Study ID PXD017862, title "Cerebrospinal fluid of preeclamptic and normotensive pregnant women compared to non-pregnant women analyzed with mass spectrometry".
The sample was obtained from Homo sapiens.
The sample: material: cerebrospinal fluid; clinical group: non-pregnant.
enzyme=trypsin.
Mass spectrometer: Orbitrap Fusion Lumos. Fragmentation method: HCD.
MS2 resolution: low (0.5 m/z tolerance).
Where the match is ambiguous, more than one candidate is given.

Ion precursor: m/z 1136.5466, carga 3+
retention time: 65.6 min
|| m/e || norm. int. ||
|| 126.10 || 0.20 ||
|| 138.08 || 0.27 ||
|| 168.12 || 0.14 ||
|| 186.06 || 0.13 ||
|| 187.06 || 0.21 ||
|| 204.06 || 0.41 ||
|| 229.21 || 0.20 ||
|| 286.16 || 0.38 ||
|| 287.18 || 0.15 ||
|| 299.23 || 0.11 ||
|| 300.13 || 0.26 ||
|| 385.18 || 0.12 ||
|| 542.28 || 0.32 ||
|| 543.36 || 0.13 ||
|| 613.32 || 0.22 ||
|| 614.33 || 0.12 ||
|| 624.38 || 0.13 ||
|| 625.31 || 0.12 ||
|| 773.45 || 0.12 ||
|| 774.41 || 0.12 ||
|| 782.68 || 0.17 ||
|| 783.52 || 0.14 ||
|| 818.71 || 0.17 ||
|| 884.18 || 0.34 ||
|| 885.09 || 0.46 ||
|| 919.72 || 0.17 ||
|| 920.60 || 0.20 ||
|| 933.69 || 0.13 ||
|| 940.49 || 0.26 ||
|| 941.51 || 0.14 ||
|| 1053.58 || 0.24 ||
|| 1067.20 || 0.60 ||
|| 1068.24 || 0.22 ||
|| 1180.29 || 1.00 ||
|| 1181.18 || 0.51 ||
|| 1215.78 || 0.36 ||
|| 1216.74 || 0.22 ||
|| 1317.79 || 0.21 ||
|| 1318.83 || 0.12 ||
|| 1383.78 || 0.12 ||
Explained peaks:
138.08: y2++
542.28: y5
613.32: y6
940.49: y9
1053.58: y10
818.71: y16++
884.18: y17++
933.69: y18++
1067.20: y21++
1180.29: y23++
1215.78: y24++
1317.79: y26++
229.21: b2
300.13: b3
773.45: b7
624.38: b6-H2O
385.18: a4
543.36: y5 isotope
941.51: y9 isotope
Rank 1: VQ(+0.98)ALNDMGFAPEPAVVMGHSGEDLPMVAPGNVR as its M+1 isotope, medium, 80%; VQALN(+0.98)DMGFAPEPAVVMGHSGEDLPMVAPGNVR as its M+1 isotope, very low, 10%
Protein match: Neuronal cell adhesion molecule (NRCAM, Q92823) | Protein positions: 821-853 | Protein's organism: Homo sapiens | Neutral mass: 3406.618 Da (M+1 peak)